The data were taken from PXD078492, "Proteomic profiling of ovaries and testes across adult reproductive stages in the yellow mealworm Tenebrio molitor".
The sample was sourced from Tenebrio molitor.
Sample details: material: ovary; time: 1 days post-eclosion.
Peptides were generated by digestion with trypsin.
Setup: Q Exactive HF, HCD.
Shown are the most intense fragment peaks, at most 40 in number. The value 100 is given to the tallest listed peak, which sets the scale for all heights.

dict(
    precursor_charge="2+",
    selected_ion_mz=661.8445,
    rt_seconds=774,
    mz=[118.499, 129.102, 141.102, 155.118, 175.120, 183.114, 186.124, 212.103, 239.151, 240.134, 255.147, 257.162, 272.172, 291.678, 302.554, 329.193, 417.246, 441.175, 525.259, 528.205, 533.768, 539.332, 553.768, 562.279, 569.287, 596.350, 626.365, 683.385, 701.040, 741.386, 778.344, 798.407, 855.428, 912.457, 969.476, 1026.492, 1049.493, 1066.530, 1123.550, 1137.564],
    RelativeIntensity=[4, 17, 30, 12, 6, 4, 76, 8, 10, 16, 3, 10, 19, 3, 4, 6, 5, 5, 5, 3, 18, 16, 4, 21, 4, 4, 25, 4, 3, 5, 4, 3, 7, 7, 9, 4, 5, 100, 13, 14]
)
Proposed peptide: [Carbamidomethyl]-KAPNNDSPAVPR [85%]
Mods: carbamidomethylation on the N-terminus
Elemental formula: C55H91N19O19
Theoretical neutral mass: 1321.6739 Da
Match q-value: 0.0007
Precursor neutral mass: 1321.674 Da
Stretches of unproven order: P8-V10
Ions assigned:
- 175.120: y1
- 272.172: y2
- 539.332: y5
- 626.365: y6
- 741.386: y7
- 855.428: y8
- 969.476: y9
- 1066.530: y10
- 533.768: y10 2+
- 1137.564: y11
- 569.287: y11 2+
- 186.124: b1
- 257.162: b2
- 255.147: y2-NH3
- 1049.493: y10-NH3
- 525.259: y10-NH3 2+
- 239.151: b2-H2O
- 240.134: b2-NH3
- 212.103: internal-PN
- 441.175: internal-PNND
- 528.205: internal-PNNDS